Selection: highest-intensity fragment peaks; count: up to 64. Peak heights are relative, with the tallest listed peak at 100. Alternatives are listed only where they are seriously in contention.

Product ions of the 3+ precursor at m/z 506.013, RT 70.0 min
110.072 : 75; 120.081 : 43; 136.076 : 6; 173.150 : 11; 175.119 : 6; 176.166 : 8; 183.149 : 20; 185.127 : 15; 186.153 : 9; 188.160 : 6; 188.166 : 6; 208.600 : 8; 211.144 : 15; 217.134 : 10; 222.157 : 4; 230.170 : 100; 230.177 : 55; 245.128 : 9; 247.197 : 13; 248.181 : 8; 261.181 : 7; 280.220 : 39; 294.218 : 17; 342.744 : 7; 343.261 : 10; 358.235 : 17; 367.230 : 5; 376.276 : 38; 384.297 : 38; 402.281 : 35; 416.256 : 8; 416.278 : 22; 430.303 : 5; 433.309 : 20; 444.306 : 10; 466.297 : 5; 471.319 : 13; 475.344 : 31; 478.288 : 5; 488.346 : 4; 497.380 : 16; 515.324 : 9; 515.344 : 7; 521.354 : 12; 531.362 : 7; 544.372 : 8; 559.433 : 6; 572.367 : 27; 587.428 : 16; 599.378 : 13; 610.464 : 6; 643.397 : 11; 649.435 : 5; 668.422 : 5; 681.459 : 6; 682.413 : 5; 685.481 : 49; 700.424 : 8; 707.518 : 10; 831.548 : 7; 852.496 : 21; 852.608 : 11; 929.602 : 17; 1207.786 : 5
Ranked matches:
#1 [+229.1629]-K[+229.1629]PFPLVK[+229.1629], probability 90%
PTMs: a TMT 6/10/11-plex tag on the N-terminus, a TMT 6/10/11-plex tag on K1 and a TMT 6/10/11-plex tag on K7
Share of listed intensity explained: 34%
Cleavages seen: 5 of 6
Source protein: Tyrosine-protein kinase BAZ1B (BAZ1B, Q9UIG0)
Location: 8-14
Stretches of unproven order: P4-L5
Assignments: 120.081 (imm. F); 230.170 (tag ion); 294.218 (b1²⁺); 342.744 (b2²⁺); 376.276 (y1); 416.278 (b3²⁺); 475.344 (y2); 559.433 (a1); 587.428 (b1); 685.481 (y4); 831.548 (b3); 929.602 (y6)

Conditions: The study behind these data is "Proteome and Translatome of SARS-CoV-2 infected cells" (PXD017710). Taxonomy: Homo sapiens. Sample conditions: run type: fraction series; material: cells; fraction: 8. The peptides result from digestion with trypsin. The instrument in this experiment was Q Exactive HF; ions were fragmented by HCD.